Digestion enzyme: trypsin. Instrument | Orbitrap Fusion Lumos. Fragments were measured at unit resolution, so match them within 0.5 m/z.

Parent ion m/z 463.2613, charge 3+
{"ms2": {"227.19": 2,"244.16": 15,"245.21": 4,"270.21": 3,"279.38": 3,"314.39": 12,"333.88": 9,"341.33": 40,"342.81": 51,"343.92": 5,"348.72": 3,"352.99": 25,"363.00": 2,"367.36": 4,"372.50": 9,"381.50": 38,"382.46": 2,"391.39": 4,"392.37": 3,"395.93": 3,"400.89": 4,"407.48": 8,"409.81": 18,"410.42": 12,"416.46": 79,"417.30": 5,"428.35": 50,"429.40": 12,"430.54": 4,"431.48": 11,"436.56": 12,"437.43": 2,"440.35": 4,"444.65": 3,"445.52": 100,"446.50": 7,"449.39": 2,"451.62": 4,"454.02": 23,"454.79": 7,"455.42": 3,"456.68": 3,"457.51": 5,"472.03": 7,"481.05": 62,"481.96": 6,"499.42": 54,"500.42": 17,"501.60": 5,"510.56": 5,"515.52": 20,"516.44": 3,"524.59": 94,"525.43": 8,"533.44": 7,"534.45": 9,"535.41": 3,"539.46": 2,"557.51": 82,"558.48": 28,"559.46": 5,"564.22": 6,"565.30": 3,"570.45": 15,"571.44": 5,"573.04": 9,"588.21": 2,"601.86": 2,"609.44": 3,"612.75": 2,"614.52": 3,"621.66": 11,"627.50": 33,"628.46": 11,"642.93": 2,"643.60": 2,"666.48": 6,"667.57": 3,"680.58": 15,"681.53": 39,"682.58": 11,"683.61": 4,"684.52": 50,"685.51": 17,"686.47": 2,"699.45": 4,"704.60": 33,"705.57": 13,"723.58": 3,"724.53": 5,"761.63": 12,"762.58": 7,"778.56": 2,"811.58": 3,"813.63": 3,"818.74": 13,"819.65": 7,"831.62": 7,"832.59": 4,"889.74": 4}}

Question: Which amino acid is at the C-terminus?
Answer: The residue is lysine (K).

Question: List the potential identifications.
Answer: RLTSVFGGAASPPK [0.99]

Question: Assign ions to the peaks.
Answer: 244.16 (y2) | 314.39 (y7++) | 333.88 (y8-H2O++) | 341.33 (y3) | 342.81 (y8++) | 352.99 (b6++) | 372.50 (b7-H2O++) | 381.50 (b7++) | 407.48 (y9-H2O++) | 409.81 (b8++) | 416.46 (y9++) | 428.35 (y4) | 429.40 (y4 13C) | 436.56 (b9-H2O++) | 440.35 (b4-H2O) | 445.52 (b9++) | 481.05 (b10++) | 499.42 (y5) | 500.42 (y5 13C) | 515.52 (b11-H2O++) | 524.59 (b11++) | 539.46 (b5-H2O) | 557.51 (b5) | 558.48 (b5 13C) | 570.45 (y6) | 571.44 (y6 13C) | 573.04 (b12++) | 621.66 (b13++) | 627.50 (y7) | 628.46 (y7 13C) | 684.52 (y8) | 685.51 (y8 13C) | 704.60 (b6) | 705.57 (b6 13C) | 761.63 (b7) | 762.58 (b7 13C) | 831.62 (y9) | 832.59 (y9 13C)